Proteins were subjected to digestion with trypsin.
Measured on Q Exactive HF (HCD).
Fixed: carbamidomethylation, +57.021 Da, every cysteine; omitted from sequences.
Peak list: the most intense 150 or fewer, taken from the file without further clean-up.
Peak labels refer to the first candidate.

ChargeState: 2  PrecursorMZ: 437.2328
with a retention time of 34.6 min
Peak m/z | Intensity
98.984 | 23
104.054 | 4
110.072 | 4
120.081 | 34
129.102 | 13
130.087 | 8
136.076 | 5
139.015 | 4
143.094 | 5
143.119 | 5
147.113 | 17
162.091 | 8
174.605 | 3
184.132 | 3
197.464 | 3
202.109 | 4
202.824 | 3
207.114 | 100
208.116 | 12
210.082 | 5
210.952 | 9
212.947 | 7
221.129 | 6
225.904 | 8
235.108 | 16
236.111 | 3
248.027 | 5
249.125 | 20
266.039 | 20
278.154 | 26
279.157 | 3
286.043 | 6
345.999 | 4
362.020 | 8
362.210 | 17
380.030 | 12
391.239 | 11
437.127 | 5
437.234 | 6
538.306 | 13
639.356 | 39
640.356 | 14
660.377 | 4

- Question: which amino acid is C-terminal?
  Lysine (K)

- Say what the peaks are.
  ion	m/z
y1	147.113
y2	278.154
y3	391.239
y4	538.306
y5	639.356
b2	235.108
y1-H2O	129.102
y1-NH3	130.087
a2	207.114
precursor++	437.234
int FT-CO	221.129
int FT	249.125
int TFI	362.210
imm(M)	104.054
imm(F)	120.081
a2 13C	208.116
b2 13C	236.111
y2 13C	279.157
y5 13C	640.356

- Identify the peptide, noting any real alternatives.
  SFTFIMK (99%)

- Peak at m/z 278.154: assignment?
  m/z 278.154 is y2: the last 2 residues (MK), charge 1+.

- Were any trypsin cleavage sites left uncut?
  None.

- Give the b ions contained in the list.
  b2.